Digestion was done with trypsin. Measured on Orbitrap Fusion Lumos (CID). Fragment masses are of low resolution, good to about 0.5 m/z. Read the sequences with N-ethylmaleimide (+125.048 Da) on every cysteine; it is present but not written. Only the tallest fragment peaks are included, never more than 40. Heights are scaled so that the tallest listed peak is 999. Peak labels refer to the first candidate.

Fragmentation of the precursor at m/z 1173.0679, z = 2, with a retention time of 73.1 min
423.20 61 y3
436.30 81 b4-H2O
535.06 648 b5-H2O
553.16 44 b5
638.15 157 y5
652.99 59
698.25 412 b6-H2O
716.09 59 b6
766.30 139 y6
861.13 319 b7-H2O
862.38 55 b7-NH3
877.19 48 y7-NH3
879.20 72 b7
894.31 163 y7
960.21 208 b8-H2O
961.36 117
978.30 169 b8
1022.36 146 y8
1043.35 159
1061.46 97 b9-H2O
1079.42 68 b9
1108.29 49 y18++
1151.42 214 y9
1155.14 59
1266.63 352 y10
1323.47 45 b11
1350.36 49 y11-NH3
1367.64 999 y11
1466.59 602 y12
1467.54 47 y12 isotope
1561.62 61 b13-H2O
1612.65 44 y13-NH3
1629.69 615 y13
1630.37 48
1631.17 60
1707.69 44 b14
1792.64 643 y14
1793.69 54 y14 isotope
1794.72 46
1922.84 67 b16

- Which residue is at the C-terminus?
  K, lysine.

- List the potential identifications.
  EPLNVYYVTDEQQQSQYIK - confident

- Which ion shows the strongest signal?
  For m/z 1367.64, the assignment is y11: the last 11 residues (TDEQQQSQYIK), charge 1+.

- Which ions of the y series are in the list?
  y3, y5, y6, y7, y8, y9, y10, y11, y12, y13, y14 and y18.

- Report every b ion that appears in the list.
  b5, b6, b7, b8, b9, b11, b14 and b16.